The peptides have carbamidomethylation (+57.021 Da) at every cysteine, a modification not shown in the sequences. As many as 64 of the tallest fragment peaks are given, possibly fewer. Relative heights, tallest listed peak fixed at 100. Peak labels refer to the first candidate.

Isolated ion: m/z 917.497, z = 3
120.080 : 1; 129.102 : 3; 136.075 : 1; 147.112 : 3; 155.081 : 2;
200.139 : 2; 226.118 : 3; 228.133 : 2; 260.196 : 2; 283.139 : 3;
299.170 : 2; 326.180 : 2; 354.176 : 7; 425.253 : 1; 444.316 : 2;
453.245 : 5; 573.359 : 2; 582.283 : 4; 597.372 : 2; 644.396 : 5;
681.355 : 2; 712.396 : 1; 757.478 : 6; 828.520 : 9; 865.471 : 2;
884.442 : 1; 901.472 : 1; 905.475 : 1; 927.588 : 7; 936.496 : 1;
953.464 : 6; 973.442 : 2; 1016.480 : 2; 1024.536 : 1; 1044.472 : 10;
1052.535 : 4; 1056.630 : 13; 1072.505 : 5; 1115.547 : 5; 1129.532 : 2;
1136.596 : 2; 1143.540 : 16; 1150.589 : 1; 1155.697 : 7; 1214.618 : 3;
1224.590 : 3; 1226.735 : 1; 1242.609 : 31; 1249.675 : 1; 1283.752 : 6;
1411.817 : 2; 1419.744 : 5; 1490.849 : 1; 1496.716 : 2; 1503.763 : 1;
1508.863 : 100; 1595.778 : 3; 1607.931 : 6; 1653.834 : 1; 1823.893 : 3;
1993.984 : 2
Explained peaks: 147.112 is y1 +K; 260.196 is y2 +I; 444.316 is y4 +AL; 573.359 is y5 +E; 644.396 is y6 +A; 757.478 is y7 +L; 828.520 is y8 +A; 927.588 is y9 +V; 1056.630 is y10 +E; 1155.697 is y11 +V; 1226.735 is y12 +A; 1283.752 is y13 +G; 1411.817 is y15 +GA; 1508.863 is y16 +P; 1607.931 is y17 +V; 597.372 is b6; 712.396 is b7 +D; 884.442 is b9 +DG; 1044.472 is b10 +C; 1143.540 is b11 +V; 1242.609 is b12 +V; 1595.778 is b17; 1823.893 is b19 +VE; 1993.984 is b21 +VA; 129.102 is y1-18; 1490.849 is y16-18; 1224.590 is b12-18; 953.464 is b20-17^2; 1016.480 is a10; 1115.547 is a11; 1214.618 is a12; 155.081 is int PG; 226.118 is int PGA; 228.133 is int GAV; 283.139 is int PGAG; 299.170 is int NAI; 354.176 is int PGAGA; 453.245 is int PGAGAV
Peptide call: AVKNAIDDGCVVPGAGAVEVALAEALIK - almost certain, 99%
Mods: only the fixed ones; Calculated monoisotopic mass: 2749.4684 Da; Bonds covered: 19 of 27; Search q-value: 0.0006; Measured neutral mass: 2749.469 Da

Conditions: The study covers Homo sapiens and Mus musculus. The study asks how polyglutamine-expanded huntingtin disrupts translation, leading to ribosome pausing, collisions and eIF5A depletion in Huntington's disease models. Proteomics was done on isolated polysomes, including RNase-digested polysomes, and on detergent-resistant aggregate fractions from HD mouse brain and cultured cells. The sample: method: HCD, Orbitrap MS/MS peak list (MaxQuant). The proteins had been digested by trypsin. These are deconvoluted peaks, so an ion of higher charge, the precursor included, can appear at its 1+ m/z.